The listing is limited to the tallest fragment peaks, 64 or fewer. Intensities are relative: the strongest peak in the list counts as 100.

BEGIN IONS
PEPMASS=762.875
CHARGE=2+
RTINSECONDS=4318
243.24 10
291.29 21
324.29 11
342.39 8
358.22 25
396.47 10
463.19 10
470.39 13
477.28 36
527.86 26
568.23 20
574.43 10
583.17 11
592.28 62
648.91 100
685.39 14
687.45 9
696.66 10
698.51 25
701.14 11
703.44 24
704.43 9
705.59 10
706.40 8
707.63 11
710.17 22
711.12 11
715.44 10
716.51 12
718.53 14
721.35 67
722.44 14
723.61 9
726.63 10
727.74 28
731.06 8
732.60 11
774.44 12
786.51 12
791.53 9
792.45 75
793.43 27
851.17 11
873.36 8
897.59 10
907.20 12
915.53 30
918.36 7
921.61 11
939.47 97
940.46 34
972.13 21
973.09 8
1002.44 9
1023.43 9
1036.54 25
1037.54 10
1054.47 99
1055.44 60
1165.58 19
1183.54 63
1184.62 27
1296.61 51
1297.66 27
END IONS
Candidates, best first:
- EVLEDFAEDGEK(+8)K(+8) [99%]
Mods: a heavy SILAC label on K12 and a heavy SILAC label on K13 | Theoretical neutral mass: 1523.7326 Da | Explained intensity: 63% | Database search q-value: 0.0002 | Measured neutral mass: 1523.735 Da
Fragment assignments:
| m/z | ion |
|---|---|
| 291.29 | y2 |
| 477.28 | y4 |
| 592.28 | y5 |
| 721.35 | y6 |
| 792.45 | y7 |
| 939.47 | y8 |
| 470.39 | y8²⁺ |
| 1054.47 | y9 |
| 527.86 | y9²⁺ |
| 1183.54 | y10 |
| 1296.61 | y11 |
| 648.91 | y11²⁺ |
| 698.51 | y12²⁺ |
| 342.39 | b3 |
| 568.23 | b5-H2O |
| 722.44 | y6 13C |
| 793.43 | y7 13C |
| 940.46 | y8 13C |
| 1055.44 | y9 13C |
| 1184.62 | y10 13C |
| 1297.66 | y11 13C |

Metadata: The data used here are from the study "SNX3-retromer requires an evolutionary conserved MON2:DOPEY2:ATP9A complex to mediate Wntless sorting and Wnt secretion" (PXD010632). The sample was taken from Homo sapiens. The sample: strain: RPE-1; material: cell lysate; extract: GFP nanotrap immunoprecipitation; silac channels: GFP (light), GFP-SNX3 (medium), GFP-SNX12 (heavy). The digesting enzyme was trypsin. Instrument: LTQ Orbitrap Velos; fragmentation: CID. Fragment tolerance: 0.5 m/z.